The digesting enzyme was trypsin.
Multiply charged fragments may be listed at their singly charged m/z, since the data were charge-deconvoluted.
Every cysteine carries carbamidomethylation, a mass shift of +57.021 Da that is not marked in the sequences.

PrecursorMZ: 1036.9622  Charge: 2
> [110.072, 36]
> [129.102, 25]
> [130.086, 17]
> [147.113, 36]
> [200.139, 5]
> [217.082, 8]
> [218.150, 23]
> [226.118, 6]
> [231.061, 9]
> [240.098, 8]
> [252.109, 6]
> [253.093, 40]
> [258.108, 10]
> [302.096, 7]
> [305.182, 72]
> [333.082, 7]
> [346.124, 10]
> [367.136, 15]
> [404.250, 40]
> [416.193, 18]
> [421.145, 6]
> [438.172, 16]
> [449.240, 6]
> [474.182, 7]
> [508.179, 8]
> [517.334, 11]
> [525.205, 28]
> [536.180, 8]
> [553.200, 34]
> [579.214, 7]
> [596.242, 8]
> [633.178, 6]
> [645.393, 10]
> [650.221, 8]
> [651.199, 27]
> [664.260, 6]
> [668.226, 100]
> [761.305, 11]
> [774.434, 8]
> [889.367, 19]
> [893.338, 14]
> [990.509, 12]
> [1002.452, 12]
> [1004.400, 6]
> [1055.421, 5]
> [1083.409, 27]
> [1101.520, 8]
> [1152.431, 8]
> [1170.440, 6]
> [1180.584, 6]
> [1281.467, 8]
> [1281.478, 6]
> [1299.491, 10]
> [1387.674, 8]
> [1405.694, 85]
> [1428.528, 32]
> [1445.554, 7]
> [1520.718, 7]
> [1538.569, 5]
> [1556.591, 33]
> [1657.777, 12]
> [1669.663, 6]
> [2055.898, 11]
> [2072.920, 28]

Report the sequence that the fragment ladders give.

The precursor is at m/z 1036.9622, its charge is 2+, and its neutral mass is 2071.910 Da.

Reading the y ions from the C-terminus, with water plus a proton (19.018) as the start:
y1 147.113: +128.095 = K
y2 218.150: +71.037 = A
y3 305.182: +87.032 = S
y4 404.250: +99.068 = V
y5 517.334: +113.084 = L/I
y6 645.393: +128.059 = Q
y7 774.434: +129.041 = E
y9 990.509: +216.075 = tentatively D + T, or E + S, order unknown
y10 1180.584: +190.075 = W(+3.99)
y12 1405.694: +225.110 = tentatively P + Q, order unknown
y13 1520.718: +115.024 = D
y14 1657.777: +137.059 = H
Gap between the last y ion and the whole peptide (MH+): 415.14 = an unread stretch

The b ladder begins at 1.007 (a proton) and is read from the N-terminus:
b2 231.061: +230.054 = possibly D + D
b3 302.096: +71.035 = A
b5 553.200: +251.104 = tentatively H + N, order unknown
b6 668.226: +115.026 = D
b8 893.338: +225.112 = tentatively P + Q, order unknown
b9 1083.409: +190.071 = W(+3.99)
b10 1170.440: +87.031 = S
b11 1299.491: +129.051 = E
b12 1428.528: +129.037 = E
b13 1556.591: +128.063 = Q
b14 1669.663: +113.072 = L/I

Between the cleavages of b 302.096 and y 1657.777, by the precursor mass: 114.05 = N

That gives (230.054 Da)ANHD(225.112 Da)W[+3.9949]SEEQLVSAK; these steps do not settle the rest. L = Leu or Ile.

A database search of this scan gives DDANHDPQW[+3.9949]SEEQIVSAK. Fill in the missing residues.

230.054 Da is DD, whose residues add up to 230.054.
225.112 Da is PQ, whose residues add up to 225.111.
Peptide mass: 2071.908 Da (calculated).

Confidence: 90%
Ions assigned: imm. H 110.072; y1-H2O 129.102; y1-NH3 130.086; y1 147.113; y2-H2O 200.139; internal SE 217.082; y2 218.150; internal PQ 226.118; b2 231.061; internal EQ-H2O 240.098; internal NH 252.109; internal HD 253.093; internal EQ 258.108; b3 302.096; y3 305.182; internal SEE 346.124; internal NHD 367.136; y4 404.250; internal PQW[+3.9949] 416.193; internal DANH 438.172; internal SEEQ 474.182; y5 517.334; a5 525.205; b5 553.200; y6 645.393; b6-H2O 650.221; b6-NH3 651.199; b6 668.226; internal PQW[+3.9949]SEE 761.305; y7 774.434; b8 893.338; y9 990.509; a9 1055.421; b9 1083.409; b10-H2O 1152.431; b10 1170.440; y10 1180.584; b11-H2O 1281.478; b11 1299.491; y12-H2O 1387.674; y12 1405.694; b12 1428.528; y13 1520.718; b13-H2O 1538.569; b13 1556.591; y14 1657.777; b14 1669.663; precursor 2072.920